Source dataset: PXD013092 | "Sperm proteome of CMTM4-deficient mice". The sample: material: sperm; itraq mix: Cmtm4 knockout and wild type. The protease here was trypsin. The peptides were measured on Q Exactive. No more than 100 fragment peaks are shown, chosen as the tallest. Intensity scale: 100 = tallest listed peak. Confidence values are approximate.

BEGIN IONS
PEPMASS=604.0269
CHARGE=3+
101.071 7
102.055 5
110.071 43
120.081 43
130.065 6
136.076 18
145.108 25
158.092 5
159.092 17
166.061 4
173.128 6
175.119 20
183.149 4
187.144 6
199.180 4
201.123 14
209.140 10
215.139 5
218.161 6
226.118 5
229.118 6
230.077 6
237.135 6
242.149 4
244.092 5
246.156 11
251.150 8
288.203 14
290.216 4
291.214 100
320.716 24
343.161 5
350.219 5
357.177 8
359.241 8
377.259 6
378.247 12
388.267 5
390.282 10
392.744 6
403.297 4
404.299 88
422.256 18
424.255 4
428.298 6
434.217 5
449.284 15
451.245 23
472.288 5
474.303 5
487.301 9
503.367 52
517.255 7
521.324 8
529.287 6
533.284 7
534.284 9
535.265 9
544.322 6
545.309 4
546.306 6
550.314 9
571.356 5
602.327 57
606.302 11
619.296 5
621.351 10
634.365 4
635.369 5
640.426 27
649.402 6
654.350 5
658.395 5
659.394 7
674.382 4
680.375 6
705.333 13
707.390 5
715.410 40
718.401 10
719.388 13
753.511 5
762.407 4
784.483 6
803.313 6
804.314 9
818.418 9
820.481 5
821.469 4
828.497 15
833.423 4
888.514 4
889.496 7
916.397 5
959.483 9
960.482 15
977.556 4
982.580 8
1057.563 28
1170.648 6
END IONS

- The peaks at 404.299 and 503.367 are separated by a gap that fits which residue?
  Difference 99.068, in line with valine (V) (residue mass 99.068).

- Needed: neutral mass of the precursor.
  Take the m/z, subtract 1.00728, multiply what remains by 3, and you get 1809.059 Da.

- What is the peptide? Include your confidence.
  [iTRAQ4plex]-TLQDLLNDLHVLK[iTRAQ4plex]
Posterior probability: 0.99

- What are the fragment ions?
  291.214 -> y1+; 404.299 -> y2+; 602.327 -> b4+; 503.367 -> y3+; 110.071 -> imm H; 715.410 -> b5+; 1057.563 -> b8+; 640.426 -> y4+; 145.108 -> tag ion; 320.716 -> y4++; 828.497 -> b6+; 201.123 -> int(DL-CO); 246.156 -> b1+; 209.140 -> int(HV-CO); 487.301 -> b3+; 359.241 -> b2+; 251.150 -> int(LH); 357.177 -> int(LQD); 982.580 -> y7+; 101.071 -> imm Q; 218.161 -> a1+; 377.259 -> y5++; 1170.648 -> b9+; 230.077 -> int(ND); 229.118 -> int(DL); 237.135 -> int(HV); 244.092 -> int(QD); 753.511 -> y5+; 350.219 -> int(LHV); 343.161 -> int(LND); 242.149 -> int(LQ)

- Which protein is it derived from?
  Uncharacterized protein C16orf96 homolog (E9QMW4), residues 144 to 156.